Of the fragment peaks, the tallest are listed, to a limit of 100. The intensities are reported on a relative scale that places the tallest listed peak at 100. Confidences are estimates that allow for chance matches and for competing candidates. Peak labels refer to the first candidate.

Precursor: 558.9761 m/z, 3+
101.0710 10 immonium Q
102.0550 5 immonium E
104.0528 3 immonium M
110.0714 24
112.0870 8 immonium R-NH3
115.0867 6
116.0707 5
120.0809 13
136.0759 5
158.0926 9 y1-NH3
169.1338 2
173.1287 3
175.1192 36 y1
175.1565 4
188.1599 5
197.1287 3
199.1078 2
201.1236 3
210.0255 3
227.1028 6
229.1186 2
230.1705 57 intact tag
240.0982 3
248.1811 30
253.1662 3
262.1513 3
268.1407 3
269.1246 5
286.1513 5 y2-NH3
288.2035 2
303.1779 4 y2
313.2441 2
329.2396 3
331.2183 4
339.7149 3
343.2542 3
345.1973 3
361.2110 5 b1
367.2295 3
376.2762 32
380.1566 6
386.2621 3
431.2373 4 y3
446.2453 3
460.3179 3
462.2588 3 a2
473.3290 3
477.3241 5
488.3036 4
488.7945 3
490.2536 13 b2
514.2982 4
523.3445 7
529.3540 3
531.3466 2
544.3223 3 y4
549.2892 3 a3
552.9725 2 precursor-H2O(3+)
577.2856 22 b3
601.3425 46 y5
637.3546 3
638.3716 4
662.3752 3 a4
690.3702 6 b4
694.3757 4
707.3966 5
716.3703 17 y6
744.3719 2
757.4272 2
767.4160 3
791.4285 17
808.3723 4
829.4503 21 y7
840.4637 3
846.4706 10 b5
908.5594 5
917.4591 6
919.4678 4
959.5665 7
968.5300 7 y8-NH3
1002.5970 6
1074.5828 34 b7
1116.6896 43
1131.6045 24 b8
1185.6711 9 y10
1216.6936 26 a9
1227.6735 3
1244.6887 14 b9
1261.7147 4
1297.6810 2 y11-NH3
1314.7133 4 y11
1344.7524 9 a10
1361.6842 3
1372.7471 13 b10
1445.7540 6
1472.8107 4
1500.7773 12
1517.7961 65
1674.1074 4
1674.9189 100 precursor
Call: (+229.16)-MESLRLDGLQQR
Estimated probability: 0.99
Close rivals: n/a
Modified residues: a TMT 6/10/11-plex tag on the N-terminus
Elemental formula: C67[13C]4H124N21[15N]O22S
Calculated mass: 1673.9086 Da
Precursor error: -1.3 ppm
Intensity explained: 54%
Cleavages seen: 11 of 11
Source protein: Protein Niban 2 (NIBAN2, Q96TA1)
Protein's organism: Homo sapiens

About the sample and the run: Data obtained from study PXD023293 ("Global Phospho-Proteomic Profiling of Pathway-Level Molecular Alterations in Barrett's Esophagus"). Origin (species): Homo sapiens. The sample: material: esophageal biopsy; multiplexed: Barrett's esophagus, paired adjacent normal and non-Barrett's control biopsies. Proteolytic enzyme: trypsin. The peptides were measured on Q Exactive HF-X. Multiply charged fragments may be listed at their singly charged m/z, since the data were charge-deconvoluted.